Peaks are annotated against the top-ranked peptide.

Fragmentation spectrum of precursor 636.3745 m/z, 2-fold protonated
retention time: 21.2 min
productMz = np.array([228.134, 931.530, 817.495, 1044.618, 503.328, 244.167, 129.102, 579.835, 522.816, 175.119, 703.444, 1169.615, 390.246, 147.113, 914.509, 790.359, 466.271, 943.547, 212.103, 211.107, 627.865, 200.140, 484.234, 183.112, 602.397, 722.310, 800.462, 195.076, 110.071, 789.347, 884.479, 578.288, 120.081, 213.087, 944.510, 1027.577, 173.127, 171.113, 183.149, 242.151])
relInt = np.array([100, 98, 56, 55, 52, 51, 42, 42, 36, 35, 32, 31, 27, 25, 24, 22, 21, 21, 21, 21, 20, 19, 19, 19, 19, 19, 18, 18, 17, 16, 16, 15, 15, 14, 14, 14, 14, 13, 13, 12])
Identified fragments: y1 +R = 175.119; y3 +SK = 390.246; y4 +L = 503.328; y5 +V = 602.397; y6 +T = 703.444; y7 +N = 817.495; y8 +N = 931.530; y8²⁺ = 466.271; y9 +L = 1044.618; y9²⁺ = 522.816; y10²⁺ +N = 579.835; b2 +LN = 228.134; y7-NH3 = 800.462; y8-NH3 = 914.509; y9-NH3 = 1027.577; b2-NH3 = 211.107; a2 = 200.140; prec-NH3²⁺ = 627.865
Candidate: LNLNNTVLSKR, probability 99%
PTMs: none; Chemical formula: C54H98N18O17; Calculated mass: 1270.7357 Da; Error: -1.0 ppm; Intensity explained: 61%; Bonds covered: 9 of 10; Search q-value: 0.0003; From protein: Bifunctional glutamate/proline--tRNA ligase (EPRS1, P07814); Location: 426-436; Order taken from the database: S9-K10

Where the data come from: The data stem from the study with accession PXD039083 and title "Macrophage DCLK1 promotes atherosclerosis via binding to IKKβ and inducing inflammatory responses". The origin of the sample is Homo sapiens. The sample: strain: HEK293T; material: cell lysate immunoprecipitate; genotype: Flag-DCLK1 overexpression; extract: co-immunoprecipitation. The peptides result from digestion with trypsin. Instrument = Q Exactive Plus; fragmentation = HCD.